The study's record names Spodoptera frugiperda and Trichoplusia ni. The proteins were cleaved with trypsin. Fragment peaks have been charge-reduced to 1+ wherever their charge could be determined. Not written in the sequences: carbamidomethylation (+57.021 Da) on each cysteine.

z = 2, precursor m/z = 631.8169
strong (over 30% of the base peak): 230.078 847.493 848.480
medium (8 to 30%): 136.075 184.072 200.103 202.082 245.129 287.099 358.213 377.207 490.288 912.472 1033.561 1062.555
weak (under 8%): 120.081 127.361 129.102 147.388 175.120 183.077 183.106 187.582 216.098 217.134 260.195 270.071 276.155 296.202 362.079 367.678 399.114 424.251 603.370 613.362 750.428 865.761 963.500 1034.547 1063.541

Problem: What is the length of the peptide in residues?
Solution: Length: 11 residues.

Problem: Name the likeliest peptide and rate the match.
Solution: NDGEPFILTEK
Confidence: high, 99%
Runners-up: none close

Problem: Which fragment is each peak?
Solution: 847.493 y7; 230.078 b2; 287.099 b3; 490.288 y4; 1033.561 y9; 377.207 y3; 358.213 int(PFI); 202.082 a2; 245.129 int(PF); 129.102 y1-H2O; 120.081 imm F; 399.114 b4-NH3; 270.071 b3-NH3; 603.370 y5; 750.428 y6; 424.251 y7++; 276.155 y2; 217.134 int(PF-CO)

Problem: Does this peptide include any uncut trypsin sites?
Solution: None.

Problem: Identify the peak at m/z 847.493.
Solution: Peak at m/z 847.493, assigned y7: the last 7 residues (PFILTEK), charge 1+.

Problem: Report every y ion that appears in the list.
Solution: y2, y3, y4, y5, y6, y7 and y9.